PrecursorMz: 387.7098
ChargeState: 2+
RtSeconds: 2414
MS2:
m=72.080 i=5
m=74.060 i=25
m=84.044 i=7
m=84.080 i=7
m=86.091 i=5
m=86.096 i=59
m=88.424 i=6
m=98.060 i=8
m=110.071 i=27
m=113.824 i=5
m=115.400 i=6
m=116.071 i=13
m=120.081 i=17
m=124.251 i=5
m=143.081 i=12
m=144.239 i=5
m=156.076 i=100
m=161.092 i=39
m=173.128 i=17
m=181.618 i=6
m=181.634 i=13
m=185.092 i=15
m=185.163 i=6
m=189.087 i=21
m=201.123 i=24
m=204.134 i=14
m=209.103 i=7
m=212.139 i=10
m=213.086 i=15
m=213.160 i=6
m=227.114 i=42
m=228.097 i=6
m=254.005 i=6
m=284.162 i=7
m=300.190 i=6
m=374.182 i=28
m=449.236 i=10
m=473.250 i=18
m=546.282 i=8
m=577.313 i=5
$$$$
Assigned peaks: [(156.076, "y1"), (227.114, "y2"), (374.182, "y3"), (473.250, "y4"), (189.087, "b2"), (209.103, "y2-H2O"), (284.162, "b3-H2O"), (74.060, "a1"), (161.092, "a2"), (173.128, "int SI-CO"), (185.163, "int IV-CO"), (201.123, "int SI"), (213.160, "int IV"), (300.190, "int SIV"), (72.080, "immonium V"), (86.096, "immonium L/I"), (110.071, "immonium H"), (120.081, "immonium F")]
Call: TSIVFAH, probability 0.98
Mods: none | Theoretical neutral mass: 773.4072 Da | Bond coverage: 5 of 6 | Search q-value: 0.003 | Residues the ladder does not order: T1-S2

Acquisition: The biological material was derived from Arabidopsis thaliana. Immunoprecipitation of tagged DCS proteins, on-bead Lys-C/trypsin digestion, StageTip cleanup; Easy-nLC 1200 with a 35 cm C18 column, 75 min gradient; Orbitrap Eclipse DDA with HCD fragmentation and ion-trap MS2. Recorded for this sample: genotype: DCS2 overexpression (YFP tag); treatment: immunoprecipitation bait DCS2 (YFP tag). Proteins were proteolysed with trypsin. Acquired with HCD fragmentation.